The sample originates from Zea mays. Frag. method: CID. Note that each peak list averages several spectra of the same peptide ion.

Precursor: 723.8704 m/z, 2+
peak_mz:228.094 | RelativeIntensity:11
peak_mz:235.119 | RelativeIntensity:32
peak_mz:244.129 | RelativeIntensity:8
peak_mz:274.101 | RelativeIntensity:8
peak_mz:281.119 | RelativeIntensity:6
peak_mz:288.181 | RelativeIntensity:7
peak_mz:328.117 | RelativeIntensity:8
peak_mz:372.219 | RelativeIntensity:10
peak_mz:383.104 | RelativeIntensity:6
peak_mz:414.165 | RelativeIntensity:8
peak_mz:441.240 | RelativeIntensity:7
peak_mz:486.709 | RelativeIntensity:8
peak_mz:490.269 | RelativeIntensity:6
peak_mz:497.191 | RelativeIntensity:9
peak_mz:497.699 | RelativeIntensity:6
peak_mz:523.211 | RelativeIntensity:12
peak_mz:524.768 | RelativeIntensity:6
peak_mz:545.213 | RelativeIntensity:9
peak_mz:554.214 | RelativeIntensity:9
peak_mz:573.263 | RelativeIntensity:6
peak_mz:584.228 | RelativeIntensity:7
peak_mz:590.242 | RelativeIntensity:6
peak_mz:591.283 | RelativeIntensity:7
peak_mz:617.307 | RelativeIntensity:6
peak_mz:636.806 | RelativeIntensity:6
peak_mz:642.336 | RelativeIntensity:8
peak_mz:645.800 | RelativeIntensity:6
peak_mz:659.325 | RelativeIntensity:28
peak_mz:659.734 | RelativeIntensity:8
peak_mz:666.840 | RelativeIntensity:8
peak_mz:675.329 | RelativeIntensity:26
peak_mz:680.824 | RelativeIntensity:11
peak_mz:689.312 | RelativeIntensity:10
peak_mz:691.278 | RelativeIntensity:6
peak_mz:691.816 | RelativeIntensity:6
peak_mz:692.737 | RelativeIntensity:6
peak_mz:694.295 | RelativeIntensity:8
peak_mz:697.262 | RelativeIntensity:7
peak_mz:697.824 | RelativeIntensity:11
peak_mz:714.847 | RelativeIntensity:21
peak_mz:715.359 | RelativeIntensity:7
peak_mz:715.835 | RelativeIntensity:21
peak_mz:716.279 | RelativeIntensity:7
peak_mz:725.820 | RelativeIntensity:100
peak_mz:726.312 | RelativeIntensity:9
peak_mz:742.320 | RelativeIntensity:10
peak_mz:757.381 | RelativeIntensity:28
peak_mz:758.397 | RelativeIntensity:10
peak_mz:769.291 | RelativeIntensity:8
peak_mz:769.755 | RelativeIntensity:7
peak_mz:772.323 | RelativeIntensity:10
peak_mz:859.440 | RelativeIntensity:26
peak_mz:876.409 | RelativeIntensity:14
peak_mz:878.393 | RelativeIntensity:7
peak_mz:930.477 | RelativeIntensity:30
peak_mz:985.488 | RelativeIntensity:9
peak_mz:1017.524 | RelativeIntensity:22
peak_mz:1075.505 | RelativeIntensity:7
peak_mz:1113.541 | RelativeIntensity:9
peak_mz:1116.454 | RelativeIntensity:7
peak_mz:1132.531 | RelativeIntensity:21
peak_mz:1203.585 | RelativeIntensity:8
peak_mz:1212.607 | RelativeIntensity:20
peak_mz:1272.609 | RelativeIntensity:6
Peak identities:
235.12	b2
372.22	y3
573.26	b6-H2O
591.28	b6
675.33	y13^2
714.85	precursor-H2O^2
715.36	precursor-NH3^2
757.38	y7
758.40	y7+i
876.41	b9
985.49	y9
1075.51	b11
1113.54	y11
1212.61	y12
Sequences that fit:
1) PHVGAEVADQAPQK [99%]
Elemental formula: C62H99N19O21; Theoretical neutral mass: 1445.7263 Da; Matched intensity: 26%; Bonds covered: 8 of 13